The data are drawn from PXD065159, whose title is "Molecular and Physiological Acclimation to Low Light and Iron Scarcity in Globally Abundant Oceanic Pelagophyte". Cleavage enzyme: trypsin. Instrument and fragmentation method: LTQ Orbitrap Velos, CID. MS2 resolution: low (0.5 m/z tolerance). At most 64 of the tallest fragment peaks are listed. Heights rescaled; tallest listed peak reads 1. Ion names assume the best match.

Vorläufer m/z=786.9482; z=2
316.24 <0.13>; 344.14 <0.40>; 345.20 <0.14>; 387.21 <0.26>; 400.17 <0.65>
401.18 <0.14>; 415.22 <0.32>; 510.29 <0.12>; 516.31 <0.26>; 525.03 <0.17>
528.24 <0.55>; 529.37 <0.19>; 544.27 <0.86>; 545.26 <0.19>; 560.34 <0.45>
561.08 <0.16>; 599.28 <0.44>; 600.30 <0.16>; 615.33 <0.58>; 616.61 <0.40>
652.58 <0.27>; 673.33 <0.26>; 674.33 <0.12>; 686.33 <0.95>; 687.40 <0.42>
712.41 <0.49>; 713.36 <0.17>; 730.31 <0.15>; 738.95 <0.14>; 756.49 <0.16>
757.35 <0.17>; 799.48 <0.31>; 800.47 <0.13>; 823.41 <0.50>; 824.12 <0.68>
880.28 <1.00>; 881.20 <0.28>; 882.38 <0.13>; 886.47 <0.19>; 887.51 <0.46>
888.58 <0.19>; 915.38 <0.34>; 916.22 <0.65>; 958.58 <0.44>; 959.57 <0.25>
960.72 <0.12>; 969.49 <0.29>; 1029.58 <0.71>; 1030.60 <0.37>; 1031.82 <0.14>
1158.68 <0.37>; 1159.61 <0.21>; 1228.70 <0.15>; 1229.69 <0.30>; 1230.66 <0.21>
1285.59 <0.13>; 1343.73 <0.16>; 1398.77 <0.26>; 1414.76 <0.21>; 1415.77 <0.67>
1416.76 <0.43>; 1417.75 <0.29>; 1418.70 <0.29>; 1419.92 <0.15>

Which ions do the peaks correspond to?
345.20 -> y(3) +GLR, 687.40 -> y(6) +TLQ, 887.51 -> y(8) +IS, 958.58 -> y(9) +A, 1029.58 -> y(10) +A, 1158.68 -> y(11) +E, 1229.69 -> y(12) +A, 344.14 -> b(1) +[TMT6plex]-N, 415.22 -> b(2) +A, 544.27 -> b(3) +E, 615.33 -> b(4) +A, 686.33 -> b(5) +A, 799.48 -> b(6) +I, 886.47 -> b(7) +S, 1228.70 -> b(10) +TLQ, 1285.59 -> b(11) +G, 1398.77 -> b(12) +L, 756.49 -> y(7)-H2O, 969.49 -> b(8)-H2O, 316.24 -> a(1), 387.21 -> a(2), 516.31 -> a(3), 545.26 -> b(3) M+1, 800.47 -> b(6) M+1, 888.58 -> y(8) M+1, 959.57 -> y(9) M+1, 1030.60 -> y(10) M+1, 1159.61 -> y(11) M+1, 1230.66 -> y(12) M+1

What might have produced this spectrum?
1. [TMT6plex]-NAEAAISTLQGLR | confident

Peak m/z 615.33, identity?
m/z 615.33 is labelled b(4), which refers to the first 4 residues (NAEA), charge 1+.

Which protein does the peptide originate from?
RRM domain-containing protein (PECAL_6P04420, A0A8J2T1L2), residues 337 to 349.

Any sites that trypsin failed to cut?
None present.